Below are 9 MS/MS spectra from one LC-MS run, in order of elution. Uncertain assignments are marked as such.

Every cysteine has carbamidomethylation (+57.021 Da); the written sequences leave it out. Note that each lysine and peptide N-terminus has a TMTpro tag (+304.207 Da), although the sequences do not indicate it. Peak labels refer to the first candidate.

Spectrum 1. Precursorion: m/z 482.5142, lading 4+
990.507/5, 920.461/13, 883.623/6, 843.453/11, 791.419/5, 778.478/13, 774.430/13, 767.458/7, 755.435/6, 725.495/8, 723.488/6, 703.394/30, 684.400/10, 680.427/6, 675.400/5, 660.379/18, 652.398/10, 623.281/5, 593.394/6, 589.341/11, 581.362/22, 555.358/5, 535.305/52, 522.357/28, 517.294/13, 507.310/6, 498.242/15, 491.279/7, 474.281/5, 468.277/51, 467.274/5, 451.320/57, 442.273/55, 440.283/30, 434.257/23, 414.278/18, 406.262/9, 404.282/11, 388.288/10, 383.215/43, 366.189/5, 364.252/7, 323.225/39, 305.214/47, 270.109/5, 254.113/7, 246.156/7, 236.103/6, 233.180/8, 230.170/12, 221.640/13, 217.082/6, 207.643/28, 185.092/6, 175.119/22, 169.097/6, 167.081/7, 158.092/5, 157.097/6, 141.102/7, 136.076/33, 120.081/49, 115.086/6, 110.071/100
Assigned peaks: 451.320 is y1, 522.357 is y2, 593.394 is y3, 680.427 is y4, 767.458 is y5, 468.277 is y7^2, 434.257 is b1, 535.305 is b2, 703.394 is b4, 774.430 is b5, 990.507 is b7, 517.294 is b2-H2O, 843.453 is b6-H2O, 406.262 is a1, 507.310 is a2, 675.400 is a4, 305.214 is cleaved tag
Leading candidate: ETPAASEAPSSAAK isolated at M+2 (very likely, 90%)

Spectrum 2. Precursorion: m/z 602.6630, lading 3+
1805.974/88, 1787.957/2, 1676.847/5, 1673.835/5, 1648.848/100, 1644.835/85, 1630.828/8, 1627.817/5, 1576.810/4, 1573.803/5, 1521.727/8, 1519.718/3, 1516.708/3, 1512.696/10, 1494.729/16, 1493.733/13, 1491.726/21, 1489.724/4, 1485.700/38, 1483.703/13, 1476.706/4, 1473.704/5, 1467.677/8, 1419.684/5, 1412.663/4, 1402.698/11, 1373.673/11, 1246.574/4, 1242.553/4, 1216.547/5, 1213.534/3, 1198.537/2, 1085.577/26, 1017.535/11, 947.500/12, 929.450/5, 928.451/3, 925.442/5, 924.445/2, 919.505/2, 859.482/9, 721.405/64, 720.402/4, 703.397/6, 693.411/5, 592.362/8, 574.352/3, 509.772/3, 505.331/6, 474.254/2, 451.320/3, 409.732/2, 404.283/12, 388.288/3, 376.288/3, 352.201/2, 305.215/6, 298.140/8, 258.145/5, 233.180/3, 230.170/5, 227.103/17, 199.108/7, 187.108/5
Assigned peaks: nothing assigned
Leading candidate: unassigned

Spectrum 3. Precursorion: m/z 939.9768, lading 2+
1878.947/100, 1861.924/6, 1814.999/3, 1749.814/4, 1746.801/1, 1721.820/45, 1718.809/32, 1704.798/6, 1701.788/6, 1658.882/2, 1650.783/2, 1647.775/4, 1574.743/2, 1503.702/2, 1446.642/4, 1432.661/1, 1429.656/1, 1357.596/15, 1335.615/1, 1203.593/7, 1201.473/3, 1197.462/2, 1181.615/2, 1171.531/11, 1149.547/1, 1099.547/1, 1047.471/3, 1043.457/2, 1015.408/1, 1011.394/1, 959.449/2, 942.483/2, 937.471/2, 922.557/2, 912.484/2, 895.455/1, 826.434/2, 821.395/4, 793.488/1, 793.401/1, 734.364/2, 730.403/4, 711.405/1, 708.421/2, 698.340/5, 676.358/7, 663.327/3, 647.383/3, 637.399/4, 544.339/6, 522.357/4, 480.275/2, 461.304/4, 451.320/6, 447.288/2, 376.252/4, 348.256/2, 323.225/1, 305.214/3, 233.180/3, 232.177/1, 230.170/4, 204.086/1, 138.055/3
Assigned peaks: 451.320 is y1, 522.357 is y2, 708.421 is y4, 942.483 is y6, 1203.593 is y8, 1432.661 is y10, 1503.702 is y11, 376.252 is b1, 447.288 is b2, 676.358 is b4, 937.471 is b6, 1171.531 is b8, 1357.596 is b10, 348.256 is a1, 1878.947 is precursor, 305.214 is cleaved tag
Leading candidate: AANDFNPDADAK plus a sodium ion in place of a proton (+21.982 Da), site not determined (very likely, 90%)

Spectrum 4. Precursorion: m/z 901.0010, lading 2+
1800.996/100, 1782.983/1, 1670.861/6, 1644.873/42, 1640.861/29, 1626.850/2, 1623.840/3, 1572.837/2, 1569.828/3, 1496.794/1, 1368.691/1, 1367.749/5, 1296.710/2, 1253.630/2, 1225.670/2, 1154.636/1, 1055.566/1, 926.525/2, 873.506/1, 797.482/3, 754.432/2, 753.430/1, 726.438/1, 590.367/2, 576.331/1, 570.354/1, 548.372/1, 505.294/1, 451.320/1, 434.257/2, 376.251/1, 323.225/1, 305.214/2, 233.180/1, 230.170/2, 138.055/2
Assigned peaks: 451.320 is y1, 548.372 is y2, 926.525 is y5, 1055.566 is y6, 1154.636 is y7, 1225.670 is y8, 1296.710 is y9, 1367.749 is y10, 434.257 is b1, 505.294 is b2, 576.331 is b3, 1253.630 is b9, 1800.996 is precursor, 305.214 is cleaved tag
Leading candidate: EAAAVEELNPK + a sodium ion in place of a proton (+21.982 Da) (site open) (toss-up, 40%)

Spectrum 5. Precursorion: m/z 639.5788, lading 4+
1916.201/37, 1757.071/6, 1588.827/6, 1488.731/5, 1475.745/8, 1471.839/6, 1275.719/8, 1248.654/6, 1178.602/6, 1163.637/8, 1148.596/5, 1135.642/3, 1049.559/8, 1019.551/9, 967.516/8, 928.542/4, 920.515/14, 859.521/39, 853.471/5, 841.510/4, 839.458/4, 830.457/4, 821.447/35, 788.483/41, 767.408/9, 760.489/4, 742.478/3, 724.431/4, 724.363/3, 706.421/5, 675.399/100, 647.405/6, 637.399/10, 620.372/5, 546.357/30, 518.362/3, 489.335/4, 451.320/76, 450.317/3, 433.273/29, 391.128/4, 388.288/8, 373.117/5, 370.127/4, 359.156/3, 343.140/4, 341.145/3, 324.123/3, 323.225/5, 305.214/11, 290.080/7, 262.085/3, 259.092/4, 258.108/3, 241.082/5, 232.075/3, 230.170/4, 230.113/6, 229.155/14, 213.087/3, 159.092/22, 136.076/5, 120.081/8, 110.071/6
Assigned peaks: 451.320 is y1, 637.399 is y2, 724.431 is y3, 821.447 is y4, 920.515 is y5, 1049.559 is y6, 1178.602 is y7, 433.273 is b1, 546.357 is b2, 675.399 is b3, 788.483 is b4, 859.521 is b5, 1019.551 is b6, 1148.596 is b7, 620.372 is y2-NH3, 706.421 is y3-H2O, 841.510 is b5-H2O, 1488.731 is b10-H2O, 518.362 is a2, 647.405 is a3, 760.489 is a4, 230.113 is int TQ, 232.075 is int AC, 241.082 is int EE-H2O, 258.108 is int QE, 259.092 is int EE, 262.085 is int CE-CO, 290.080 is int CE, 341.145 is int ETQ-H2O, 359.156 is int ETQ, 373.117 is int CET-H2O, 391.128 is int CET, 159.092 is Imm-W, 305.214 is cleaved tag
Leading candidate: QLELACETQEEVD[Dehydrated]SWK (toss-up, 45%) / QLELACETQEEVDS[Dehydrated]WK (long shot, 25%) / QLELACET[Dehydrated]QEEVDSWK (long shot, 10%)

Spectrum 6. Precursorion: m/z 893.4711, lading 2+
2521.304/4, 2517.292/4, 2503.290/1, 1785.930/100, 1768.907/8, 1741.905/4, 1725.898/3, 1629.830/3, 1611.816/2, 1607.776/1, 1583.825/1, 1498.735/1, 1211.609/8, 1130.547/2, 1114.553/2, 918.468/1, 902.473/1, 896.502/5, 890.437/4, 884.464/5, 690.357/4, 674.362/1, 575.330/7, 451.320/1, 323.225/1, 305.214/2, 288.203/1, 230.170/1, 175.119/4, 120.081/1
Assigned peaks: 175.119 is y1, 288.203 is y2, 575.330 is y4, 690.357 is y5, 890.437 is y7, 896.502 is b5, 1211.609 is b8, 1498.735 is b10, 1611.816 is b11, 1583.825 is a11, 884.464 is precursor-H2O^2, 1785.930 is precursor, 305.214 is cleaved tag
Leading candidate: ELIVDAEDTWIR with a sodium ion in place of a proton (+21.982 Da) (unlocalised) (toss-up, 40%)

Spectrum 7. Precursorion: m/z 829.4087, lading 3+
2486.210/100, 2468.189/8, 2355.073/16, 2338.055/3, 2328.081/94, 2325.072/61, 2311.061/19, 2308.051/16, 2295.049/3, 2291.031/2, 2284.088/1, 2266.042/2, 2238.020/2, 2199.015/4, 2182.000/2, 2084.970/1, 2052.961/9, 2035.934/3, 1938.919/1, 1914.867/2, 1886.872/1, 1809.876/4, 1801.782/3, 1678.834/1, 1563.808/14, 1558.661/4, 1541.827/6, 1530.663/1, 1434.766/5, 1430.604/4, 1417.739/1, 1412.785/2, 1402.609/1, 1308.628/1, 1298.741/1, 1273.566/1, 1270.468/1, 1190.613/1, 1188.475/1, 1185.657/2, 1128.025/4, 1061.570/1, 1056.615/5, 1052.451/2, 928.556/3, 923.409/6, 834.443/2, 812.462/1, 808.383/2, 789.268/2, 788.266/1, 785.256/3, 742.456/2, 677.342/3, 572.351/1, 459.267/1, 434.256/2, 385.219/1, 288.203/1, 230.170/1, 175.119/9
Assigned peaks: 175.119 is y1, 288.203 is y2, 459.267 is y4, 572.351 is y5, 742.456 is y7, 928.556 is y9, 1056.615 is y10, 1185.657 is y11, 1298.741 is y12, 1412.785 is y13, 1563.808 is y14, 1678.834 is y15, 1809.876 is y16, 1938.919 is y17, 2052.961 is y18, 434.256 is b1, 677.342 is b3, 808.383 is b4, 923.409 is b5, 1188.475 is b7, 1430.604 is b9, 1558.661 is b10, 1801.782 is b13, 1914.867 is b14, 2084.970 is b16, 2199.015 is b17, 385.219 is y3-NH3, 812.462 is y8-NH3, 2035.934 is y18-NH3, 2182.000 is b17-NH3, 1402.609 is a9, 1530.663 is a10, 1886.872 is a14, 2486.210 is precursor
Leading candidate: ENEMDENLEQVSGIIGNLR with a sodium ion in place of a proton (+21.982 Da) (unlocalised) (very likely, 90%)

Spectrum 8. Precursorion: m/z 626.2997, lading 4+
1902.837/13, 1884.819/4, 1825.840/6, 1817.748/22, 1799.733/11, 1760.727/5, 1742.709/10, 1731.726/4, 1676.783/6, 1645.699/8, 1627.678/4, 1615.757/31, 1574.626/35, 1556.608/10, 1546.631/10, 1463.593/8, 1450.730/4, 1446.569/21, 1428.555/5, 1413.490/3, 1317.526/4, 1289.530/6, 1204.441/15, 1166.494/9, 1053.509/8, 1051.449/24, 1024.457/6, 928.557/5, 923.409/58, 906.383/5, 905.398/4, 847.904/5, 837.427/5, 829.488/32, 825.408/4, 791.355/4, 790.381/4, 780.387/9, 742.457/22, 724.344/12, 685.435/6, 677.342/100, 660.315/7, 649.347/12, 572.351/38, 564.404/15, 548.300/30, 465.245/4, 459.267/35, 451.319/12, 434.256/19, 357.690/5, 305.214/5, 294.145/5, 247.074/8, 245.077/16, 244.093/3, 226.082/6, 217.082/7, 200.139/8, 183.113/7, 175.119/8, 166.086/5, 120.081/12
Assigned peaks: 175.119 is y1, 459.267 is y4, 572.351 is y5, 685.435 is y6, 742.457 is y7, 829.488 is y8, 928.557 is y9, 1450.730 is y13, 847.904 is y15^2, 1825.840 is y16, 434.256 is b1, 548.300 is b2, 677.342 is b3, 923.409 is b5, 1166.494 is b7, 1446.569 is b9, 1574.626 is b10, 1760.727 is b12, 1817.748 is b13, 1676.783 is y15-H2O, 660.315 is b3-NH3, 791.355 is b4-NH3, 905.398 is b5-H2O, 906.383 is b5-NH3, 1428.555 is b9-H2O, 1556.608 is b10-H2O, 1742.709 is b12-H2O, 1799.733 is b13-H2O, 649.347 is a3, 1546.631 is a10, 217.082 is int DE-CO, 226.082 is int NE-H2O, 244.093 is int NE, 245.077 is int DE, 247.074 is int MD, 305.214 is cleaved tag
Leading candidate: ENEMDENLEQVSGIIGNLR, carrying a calcium ion in place of two protons (+37.947 Da) at an undetermined site (very likely, 90%)

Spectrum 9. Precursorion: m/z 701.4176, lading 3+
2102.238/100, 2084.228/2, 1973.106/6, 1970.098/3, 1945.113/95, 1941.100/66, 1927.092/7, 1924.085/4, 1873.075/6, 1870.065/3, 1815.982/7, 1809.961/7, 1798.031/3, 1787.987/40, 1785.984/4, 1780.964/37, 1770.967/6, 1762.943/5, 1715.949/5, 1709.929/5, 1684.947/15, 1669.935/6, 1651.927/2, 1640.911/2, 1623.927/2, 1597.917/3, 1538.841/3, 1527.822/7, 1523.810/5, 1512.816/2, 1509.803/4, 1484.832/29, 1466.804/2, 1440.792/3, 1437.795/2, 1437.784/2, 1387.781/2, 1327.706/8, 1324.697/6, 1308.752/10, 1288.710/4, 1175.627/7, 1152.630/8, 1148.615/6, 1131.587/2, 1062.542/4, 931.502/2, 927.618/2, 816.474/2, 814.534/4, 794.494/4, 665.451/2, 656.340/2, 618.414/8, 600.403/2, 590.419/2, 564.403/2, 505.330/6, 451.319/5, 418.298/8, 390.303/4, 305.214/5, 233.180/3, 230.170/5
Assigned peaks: 451.319 is y1, 564.403 is y2, 665.451 is y3, 816.474 is y4, 931.502 is y5, 1062.542 is y6, 1175.627 is y7, 1288.710 is y8, 1387.781 is y9, 1484.832 is y10, 1597.917 is y11, 1684.947 is y12, 418.298 is b1, 505.330 is b2, 618.414 is b3, 814.534 is b5, 927.618 is b6, 1437.795 is b10, 1538.841 is b11, 1651.927 is b12, 600.403 is b3-H2O, 390.303 is a1, 590.419 is a3, 1623.927 is a12, 2102.238 is precursor, 305.214 is cleaved tag
Leading candidate: ISLPVILMDETLK plus a sodium ion in place of a proton (+21.982 Da), site not determined (very likely, 90%)

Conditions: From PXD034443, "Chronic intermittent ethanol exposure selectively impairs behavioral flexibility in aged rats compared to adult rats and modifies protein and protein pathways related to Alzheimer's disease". Organism of origin: Rattus norvegicus. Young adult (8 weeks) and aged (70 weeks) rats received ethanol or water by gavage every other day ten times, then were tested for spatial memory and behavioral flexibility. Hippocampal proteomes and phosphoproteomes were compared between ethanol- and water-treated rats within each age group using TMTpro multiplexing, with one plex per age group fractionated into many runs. The proteins had been digested by trypsin. Which instrument? Q Exactive HF.